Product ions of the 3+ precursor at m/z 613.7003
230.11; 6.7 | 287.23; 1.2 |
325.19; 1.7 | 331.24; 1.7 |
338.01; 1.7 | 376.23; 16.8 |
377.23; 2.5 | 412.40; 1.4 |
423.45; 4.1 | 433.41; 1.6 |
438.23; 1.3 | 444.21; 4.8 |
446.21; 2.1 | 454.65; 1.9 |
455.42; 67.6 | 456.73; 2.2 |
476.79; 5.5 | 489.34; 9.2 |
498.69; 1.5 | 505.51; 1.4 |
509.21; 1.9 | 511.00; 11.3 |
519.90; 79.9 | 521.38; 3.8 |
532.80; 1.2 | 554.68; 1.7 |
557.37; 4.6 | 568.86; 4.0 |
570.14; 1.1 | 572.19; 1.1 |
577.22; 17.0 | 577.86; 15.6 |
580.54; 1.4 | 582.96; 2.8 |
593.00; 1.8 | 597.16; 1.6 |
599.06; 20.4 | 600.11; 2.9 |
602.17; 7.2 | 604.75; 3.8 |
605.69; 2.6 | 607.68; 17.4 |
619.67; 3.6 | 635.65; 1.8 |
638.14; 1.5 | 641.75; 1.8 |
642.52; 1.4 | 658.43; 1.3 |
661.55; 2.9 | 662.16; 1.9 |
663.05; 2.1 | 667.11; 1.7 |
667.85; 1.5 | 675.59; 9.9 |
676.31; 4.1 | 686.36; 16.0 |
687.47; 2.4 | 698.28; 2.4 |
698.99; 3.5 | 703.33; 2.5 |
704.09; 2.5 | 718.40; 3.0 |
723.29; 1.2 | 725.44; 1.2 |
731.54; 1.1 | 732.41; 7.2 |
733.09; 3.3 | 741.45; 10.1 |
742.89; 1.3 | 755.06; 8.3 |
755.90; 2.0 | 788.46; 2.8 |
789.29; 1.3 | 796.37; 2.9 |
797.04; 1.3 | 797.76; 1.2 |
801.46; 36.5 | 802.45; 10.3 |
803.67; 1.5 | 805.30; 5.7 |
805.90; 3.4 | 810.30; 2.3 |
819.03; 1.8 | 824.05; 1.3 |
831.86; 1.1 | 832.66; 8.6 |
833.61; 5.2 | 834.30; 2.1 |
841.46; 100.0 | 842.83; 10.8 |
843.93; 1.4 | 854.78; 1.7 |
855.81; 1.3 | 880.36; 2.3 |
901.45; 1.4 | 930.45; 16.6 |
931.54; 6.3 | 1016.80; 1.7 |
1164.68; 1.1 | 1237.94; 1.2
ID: no reliable match
Measured neutral mass: 1838.079 Da

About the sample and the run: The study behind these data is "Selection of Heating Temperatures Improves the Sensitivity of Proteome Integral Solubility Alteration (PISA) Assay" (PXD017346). Species of origin: Homo sapiens. Experimental condition: material: cell line lysate. Cleavage enzyme: trypsin. Recorded with CID fragmentation (instrument: Orbitrap Fusion). Fragment tolerance: 0.5 m/z.